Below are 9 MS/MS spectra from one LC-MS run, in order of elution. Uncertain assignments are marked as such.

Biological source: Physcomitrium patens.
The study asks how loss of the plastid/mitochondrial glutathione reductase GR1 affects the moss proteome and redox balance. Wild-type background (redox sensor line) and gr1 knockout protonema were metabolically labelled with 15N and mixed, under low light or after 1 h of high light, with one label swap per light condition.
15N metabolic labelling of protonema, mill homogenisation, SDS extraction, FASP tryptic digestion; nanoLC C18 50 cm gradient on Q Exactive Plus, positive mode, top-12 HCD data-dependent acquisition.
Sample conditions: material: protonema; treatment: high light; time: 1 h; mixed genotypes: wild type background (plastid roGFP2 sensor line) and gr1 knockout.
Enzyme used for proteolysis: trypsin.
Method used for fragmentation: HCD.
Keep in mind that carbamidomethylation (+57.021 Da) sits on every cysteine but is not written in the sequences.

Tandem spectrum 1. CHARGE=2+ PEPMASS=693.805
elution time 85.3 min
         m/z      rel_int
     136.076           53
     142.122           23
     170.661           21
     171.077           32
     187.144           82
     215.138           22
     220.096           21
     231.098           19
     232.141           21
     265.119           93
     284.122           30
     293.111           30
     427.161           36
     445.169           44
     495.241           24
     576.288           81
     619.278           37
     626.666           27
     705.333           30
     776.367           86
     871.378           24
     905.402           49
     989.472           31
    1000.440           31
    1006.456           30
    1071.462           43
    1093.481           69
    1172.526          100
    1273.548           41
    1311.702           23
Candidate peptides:
#1 EYSTEAEGTWGR via the M+1 peak (prob. 99%)
Mods: none; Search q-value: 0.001
Explained peaks: a2 at 265.119, y7 at 776.367, y5 at 576.288, y10 at 1093.481, Y immonium at 136.076, y8 at 905.402, b2 at 293.111, y9 at 1006.456, y6 at 705.333, y2 at 232.141, internal TE at 231.098

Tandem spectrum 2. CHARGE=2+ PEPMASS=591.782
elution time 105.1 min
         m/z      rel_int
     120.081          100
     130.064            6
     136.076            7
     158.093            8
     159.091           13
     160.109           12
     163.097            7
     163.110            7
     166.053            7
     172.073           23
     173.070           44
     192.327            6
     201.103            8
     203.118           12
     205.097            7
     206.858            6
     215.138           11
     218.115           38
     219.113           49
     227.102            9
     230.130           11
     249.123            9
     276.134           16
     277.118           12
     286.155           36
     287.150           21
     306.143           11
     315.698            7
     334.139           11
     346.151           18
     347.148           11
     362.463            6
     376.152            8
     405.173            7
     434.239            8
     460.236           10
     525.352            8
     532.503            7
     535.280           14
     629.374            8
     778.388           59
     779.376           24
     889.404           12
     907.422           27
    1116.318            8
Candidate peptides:
#1 AGFEWGTTTGR (prob. 75%)
Explained peaks: F immonium at 120.081, y7 at 778.388, y8 at 907.422, b3 at 276.134, y5 at 535.280, W immonium at 159.091, y8-H2O at 889.404, internal GFE at 334.139, y4 at 434.239, y1-NH3 at 158.093, b4 at 405.173

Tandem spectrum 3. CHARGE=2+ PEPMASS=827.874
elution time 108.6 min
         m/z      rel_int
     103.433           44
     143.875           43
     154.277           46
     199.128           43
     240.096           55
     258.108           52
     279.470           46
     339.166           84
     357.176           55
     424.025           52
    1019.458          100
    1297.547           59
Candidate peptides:
#1 EQVFMGCDNTPVTR via the M+1 peak (prob. 60%)
Explained peaks: y9 at 1019.458, b3-H2O at 339.166, y11 at 1297.547, b3 at 357.176, b2-H2O at 240.096, b2 at 258.108

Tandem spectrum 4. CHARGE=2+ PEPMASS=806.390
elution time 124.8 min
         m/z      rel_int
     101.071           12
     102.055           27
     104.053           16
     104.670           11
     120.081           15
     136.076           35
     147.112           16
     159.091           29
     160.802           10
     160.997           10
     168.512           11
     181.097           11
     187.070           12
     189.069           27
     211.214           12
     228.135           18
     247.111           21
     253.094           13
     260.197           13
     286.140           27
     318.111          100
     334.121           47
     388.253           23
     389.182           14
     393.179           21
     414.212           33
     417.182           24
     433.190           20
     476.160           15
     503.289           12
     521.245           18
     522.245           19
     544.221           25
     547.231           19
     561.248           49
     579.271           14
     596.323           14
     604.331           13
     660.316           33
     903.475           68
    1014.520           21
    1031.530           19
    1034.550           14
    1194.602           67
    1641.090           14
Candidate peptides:
#1 MGEVYQGEITDGALK via the M+1 peak (prob. 99%)
Mods: none; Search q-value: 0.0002
Explained peaks: b3 at 318.111, y9 at 903.475, y11 at 1194.602, Y immonium at 136.076, b2 at 189.069, internal GEV at 286.140, E immonium at 102.055, b4 at 417.182, y4 at 388.253, y10-NH3 at 1014.520, y10 at 1031.530, M immonium at 104.053, y1 at 147.112, a4 at 389.182, y2 at 260.197, y6 at 604.331, Q immonium at 101.071, internal GE at 187.070, y5 at 503.289

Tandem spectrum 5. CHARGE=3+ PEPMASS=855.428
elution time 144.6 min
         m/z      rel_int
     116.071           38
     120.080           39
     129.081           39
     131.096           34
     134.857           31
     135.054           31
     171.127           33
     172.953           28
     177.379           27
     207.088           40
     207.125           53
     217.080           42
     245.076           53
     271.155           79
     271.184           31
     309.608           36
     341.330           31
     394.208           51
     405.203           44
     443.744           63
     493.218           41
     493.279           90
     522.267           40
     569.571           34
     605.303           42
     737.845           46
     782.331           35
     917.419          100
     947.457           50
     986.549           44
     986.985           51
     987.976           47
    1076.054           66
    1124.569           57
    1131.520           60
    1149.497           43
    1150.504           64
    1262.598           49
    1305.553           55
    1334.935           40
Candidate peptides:
#1 EDAPPIGPSHTVVLSDGDGLSAWNK via the M+2 peak (prob. 60%)
Explained peaks: b2 at 245.076, y9 at 947.457, y12 at 1262.598, a2 at 217.080, y5 at 605.303

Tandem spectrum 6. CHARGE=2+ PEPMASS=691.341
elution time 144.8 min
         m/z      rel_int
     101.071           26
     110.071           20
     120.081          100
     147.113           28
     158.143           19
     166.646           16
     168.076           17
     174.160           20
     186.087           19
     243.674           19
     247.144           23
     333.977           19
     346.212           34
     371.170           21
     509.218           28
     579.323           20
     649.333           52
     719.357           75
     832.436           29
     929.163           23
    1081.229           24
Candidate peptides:
#1 QGFTDLPICMAK via the M+1 peak (prob. 90%)
Mods: only the fixed ones; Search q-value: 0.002
Explained peaks: F immonium at 120.081, y6 at 719.357, y7 at 832.436, y4 at 509.218, y1 at 147.113, a1 at 101.071, b2 at 186.087, b2-H2O at 168.076

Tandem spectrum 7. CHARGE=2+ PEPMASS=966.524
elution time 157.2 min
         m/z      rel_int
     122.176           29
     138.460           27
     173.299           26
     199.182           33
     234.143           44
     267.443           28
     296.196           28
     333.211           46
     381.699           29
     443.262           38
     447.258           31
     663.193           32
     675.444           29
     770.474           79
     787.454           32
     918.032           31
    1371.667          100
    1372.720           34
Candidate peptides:
#1 IISFVGGPCTEGPGLIVSK via the M+1 peak (prob. 60%)
Explained peaks: y14 at 1371.667, y8 at 770.474, y3 at 333.211, y2 at 234.143, b4-H2O at 443.262, a2 at 199.182, internal ISFV at 447.258, b3-H2O at 296.196

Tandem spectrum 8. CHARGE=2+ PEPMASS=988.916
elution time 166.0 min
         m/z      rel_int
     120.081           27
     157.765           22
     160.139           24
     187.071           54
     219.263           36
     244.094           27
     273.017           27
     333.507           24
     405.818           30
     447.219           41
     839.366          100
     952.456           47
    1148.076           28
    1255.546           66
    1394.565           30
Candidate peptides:
#1 EGGESGGFGDMLGGFMGGGEK via the M+1 peak (prob. 90%)
Mods: none; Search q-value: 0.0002
Explained peaks: y9 at 839.366, y13 at 1255.546, b2 at 187.071, y10 at 952.456, y5 at 447.219, b3 at 244.094, F immonium at 120.081

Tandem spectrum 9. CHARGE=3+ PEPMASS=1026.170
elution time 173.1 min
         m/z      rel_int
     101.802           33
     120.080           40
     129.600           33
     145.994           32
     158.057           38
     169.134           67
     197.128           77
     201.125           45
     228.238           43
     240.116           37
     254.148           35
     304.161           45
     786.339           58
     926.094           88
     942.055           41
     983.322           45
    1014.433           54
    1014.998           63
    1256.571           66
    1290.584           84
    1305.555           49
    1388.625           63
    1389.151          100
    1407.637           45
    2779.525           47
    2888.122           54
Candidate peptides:
#1 ISVPVGYDSEGM(ox)LGTALLLEEVHDTEER via the M+1 peak (prob. 90%)
Mods: oxidation on M12; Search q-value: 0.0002
Explained peaks: y23++ at 1290.584, y10 at 1256.571, y18++ at 1014.998, y6 at 786.339, y8 at 1014.433, y2 at 304.161, b2 at 201.125, internal PVG at 254.148